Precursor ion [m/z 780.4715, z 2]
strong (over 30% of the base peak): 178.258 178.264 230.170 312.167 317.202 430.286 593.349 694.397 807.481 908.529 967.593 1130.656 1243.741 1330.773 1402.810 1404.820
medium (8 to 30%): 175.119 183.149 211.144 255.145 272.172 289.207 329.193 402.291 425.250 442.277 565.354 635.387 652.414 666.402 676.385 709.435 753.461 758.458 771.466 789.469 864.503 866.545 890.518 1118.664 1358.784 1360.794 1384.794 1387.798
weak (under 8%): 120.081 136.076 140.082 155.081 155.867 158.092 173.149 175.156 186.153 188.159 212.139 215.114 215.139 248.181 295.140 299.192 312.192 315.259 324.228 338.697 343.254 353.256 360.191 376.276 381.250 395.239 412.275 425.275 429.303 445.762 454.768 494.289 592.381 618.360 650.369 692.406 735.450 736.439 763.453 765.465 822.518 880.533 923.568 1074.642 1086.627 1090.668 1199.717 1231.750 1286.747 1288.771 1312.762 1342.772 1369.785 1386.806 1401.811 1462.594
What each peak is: 175.119 -> y1 +R; 272.172 -> y2 +P; 329.193 -> y3 +G; 442.277 -> y4 +L; 652.414 -> y6 +PL; 753.461 -> y7 +T; 866.545 -> y8 +L; 967.593 -> y9 +T; 1130.656 -> y10 +Y; 1243.741 -> y11 +L; 317.202 -> b1 +[TMT6plex]-S; 430.286 -> b2 +L; 593.349 -> b3 +Y; 694.397 -> b4 +T; 807.481 -> b5 +L; 908.529 -> b6 +T; 1118.664 -> b8 +PL; 1231.750 -> b9 +L; 1288.771 -> b10 +G; 158.092 -> y1-NH3; 255.145 -> y2-NH3; 312.167 -> y3-NH3; 425.250 -> y4-NH3; 635.387 -> y6-NH3; 735.450 -> y7-H2O; 736.439 -> y7-NH3; 412.275 -> b2-H2O; 676.385 -> b4-H2O; 789.469 -> b5-H2O; 890.518 -> b6-H2O; 289.207 -> a1; 402.291 -> a2; 565.354 -> a3; 666.402 -> a4; 880.533 -> a6; 1090.668 -> a8; 771.466 -> prec-H2O(2+); 155.081 -> internal-GP; 183.149 -> internal-PL-CO; 211.144 -> internal-PL; 215.139 -> internal-TL; 312.192 -> internal-LTP; 324.228 -> internal-PLL; 381.250 -> internal-PLLG; 425.275 -> internal-LTPL; 136.076 -> imm. Y; 230.170 -> cleaved tag
Sequence: [TMT6plex]-SLYTLTPLLGPR
Probability: 99%
Mods: a TMT 6/10/11-plex tag on the N-terminus; Monoisotopic mass: 1558.9286 Da; Intensity explained: 62%; Observed mass: 1558.928 Da; Order not shown by the fragments: P7-L8

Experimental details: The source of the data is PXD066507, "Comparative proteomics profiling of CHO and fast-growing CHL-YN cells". organism=Cricetulus griseus. Cleaved with trypsin. Setup: Orbitrap Fusion Lumos, HCD.